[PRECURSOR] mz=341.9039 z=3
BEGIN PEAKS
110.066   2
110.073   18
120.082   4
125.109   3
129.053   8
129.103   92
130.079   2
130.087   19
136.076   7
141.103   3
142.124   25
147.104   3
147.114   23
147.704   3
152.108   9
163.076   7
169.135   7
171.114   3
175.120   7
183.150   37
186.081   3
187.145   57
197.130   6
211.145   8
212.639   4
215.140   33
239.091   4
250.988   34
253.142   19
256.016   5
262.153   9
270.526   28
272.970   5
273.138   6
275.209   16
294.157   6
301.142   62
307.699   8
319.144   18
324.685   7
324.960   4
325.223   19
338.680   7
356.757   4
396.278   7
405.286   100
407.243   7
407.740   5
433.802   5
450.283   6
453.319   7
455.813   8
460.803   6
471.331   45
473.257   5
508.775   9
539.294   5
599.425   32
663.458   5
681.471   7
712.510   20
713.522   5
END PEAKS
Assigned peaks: 129.103 = y1-H2O, 130.087 = y1-NH3, 147.114 = y1, 187.145 = a2, 197.130 = b2-H2O, 215.140 = b2, 270.526 = y7+++, 275.209 = y2, 325.223 = internal-KPV, 356.757 = y6++, 405.286 = y7++, 453.319 = y4-H2O, 455.813 = y8++, 471.331 = y4, 599.425 = y5, 663.458 = internal-PLKPVK, 712.510 = y6
Plausible peptides:
#1 LTPLKPVKK, probability 99%
Modifications: none; Molecular formula: C49H90N12O11; Calculated monoisotopic mass: 1022.6852 Da; Matched intensity: 55%; Bond coverage: 7 of 8; Organism: Homo sapiens

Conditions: Sample from Homo sapiens. Peptides were produced with trypsin as the protease. Fragmented by HCD.